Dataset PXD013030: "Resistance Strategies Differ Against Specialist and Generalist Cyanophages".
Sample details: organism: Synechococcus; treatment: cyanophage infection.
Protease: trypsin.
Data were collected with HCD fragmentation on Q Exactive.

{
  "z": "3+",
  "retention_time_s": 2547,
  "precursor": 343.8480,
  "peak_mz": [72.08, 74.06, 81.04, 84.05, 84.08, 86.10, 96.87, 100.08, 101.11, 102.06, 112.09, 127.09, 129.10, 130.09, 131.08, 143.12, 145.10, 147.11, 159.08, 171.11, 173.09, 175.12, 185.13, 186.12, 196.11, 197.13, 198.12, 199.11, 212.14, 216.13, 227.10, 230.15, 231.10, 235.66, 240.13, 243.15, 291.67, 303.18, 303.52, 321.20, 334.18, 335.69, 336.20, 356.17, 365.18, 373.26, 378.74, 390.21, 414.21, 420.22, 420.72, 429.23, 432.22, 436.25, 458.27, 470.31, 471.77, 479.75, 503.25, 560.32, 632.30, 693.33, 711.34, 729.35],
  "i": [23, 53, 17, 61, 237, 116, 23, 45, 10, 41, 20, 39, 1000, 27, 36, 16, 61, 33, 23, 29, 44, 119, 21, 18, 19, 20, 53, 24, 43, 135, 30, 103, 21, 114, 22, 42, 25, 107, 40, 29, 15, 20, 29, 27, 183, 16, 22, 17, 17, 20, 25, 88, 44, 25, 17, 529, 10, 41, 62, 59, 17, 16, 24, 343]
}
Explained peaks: {"175.12": "y1", "303.18": "y2", "432.22": "y3", "503.25": "y4", "632.30": "y5", "729.35": "y6", "365.18": "y6++", "429.23": "y7++", "479.75": "y8++", "173.09": "b2", "414.21": "y3-H2O", "711.34": "y6-H2O", "356.17": "y6-H2O++", "420.22": "y7-H2O++", "420.72": "y7-NH3++", "145.10": "a2", "74.06": "imm T", "84.05": "imm E-H2O", "84.08": "imm K-NH3", "101.11": "imm K", "102.06": "imm E", "112.09": "imm R-NH3"}
Top candidate: ATKPEAEQR - very strong
Modifications: none
Theoretical neutral mass: 1028.5251 Da
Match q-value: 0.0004
Neutral mass: 1028.522 Da
Residues whose order the peaks leave open: none